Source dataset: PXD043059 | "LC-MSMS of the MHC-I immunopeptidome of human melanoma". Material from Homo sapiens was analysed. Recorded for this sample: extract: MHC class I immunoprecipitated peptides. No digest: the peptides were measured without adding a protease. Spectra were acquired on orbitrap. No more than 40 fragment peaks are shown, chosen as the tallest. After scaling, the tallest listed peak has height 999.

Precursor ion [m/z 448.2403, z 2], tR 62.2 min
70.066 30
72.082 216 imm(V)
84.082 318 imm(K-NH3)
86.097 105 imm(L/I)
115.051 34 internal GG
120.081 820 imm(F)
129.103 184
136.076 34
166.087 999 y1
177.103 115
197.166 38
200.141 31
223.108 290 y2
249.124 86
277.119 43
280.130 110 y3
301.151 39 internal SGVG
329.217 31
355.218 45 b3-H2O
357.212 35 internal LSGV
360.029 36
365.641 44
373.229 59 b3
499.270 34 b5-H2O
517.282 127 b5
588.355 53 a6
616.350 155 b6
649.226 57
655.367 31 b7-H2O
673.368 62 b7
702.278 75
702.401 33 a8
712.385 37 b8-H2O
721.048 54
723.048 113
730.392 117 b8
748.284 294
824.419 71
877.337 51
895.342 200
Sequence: KMLSGVGGF
P(correct): 99%
Modified residues: none
Matched intensity: 70%
Cleavages seen: 5 of 8
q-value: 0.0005
Order not fixed by the main ion series: K1-L3, S4-G5